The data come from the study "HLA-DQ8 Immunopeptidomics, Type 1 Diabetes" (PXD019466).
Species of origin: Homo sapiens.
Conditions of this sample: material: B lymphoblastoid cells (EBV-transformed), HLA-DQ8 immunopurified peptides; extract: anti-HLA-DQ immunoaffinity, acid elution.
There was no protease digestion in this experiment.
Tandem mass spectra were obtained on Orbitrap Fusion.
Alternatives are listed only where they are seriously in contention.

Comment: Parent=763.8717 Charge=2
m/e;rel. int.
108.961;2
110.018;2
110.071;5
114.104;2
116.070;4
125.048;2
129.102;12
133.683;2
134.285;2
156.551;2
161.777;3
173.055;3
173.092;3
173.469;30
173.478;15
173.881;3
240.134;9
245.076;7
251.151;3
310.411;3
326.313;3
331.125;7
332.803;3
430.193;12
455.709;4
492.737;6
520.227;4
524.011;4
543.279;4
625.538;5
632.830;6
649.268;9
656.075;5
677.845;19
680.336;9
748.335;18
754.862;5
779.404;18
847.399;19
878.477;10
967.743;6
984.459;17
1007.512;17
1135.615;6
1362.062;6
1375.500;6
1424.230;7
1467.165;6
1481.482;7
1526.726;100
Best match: GDTGVIHVVEKEED, probability 99%
Molecular formula: C64H103N17O26 | Theoretical neutral mass: 1525.7260 Da | Error: +1.9 ppm | Share of listed intensity explained: 66% | Cleavages seen: 10 of 13 | From protein: Nicastrin (NCSTN, Q92542) | Protein positions: 68-81 | Protein's organism: Homo sapiens | Observed mass: 1525.729 Da
Identified fragments: [(520.227, "y(4)"), (649.268, "y(5)"), (748.335, "y(6)"), (847.399, "y(7)"), (984.459, "y(8)"), (492.737, "y(8)^2"), (677.845, "y(12)^2"), (173.055, "b(2)"), (331.125, "b(4)"), (430.193, "b(5)"), (543.279, "b(6)"), (680.336, "b(7)"), (779.404, "b(8)"), (878.477, "b(9)"), (1007.512, "b(10)"), (1135.615, "b(11)"), (632.830, "b(12)^2"), (245.076, "y(2)-H2O"), (754.862, "precursor-H2O^2"), (1526.726, "precursor"), (251.151, "int IH"), (110.071, "imm. H")]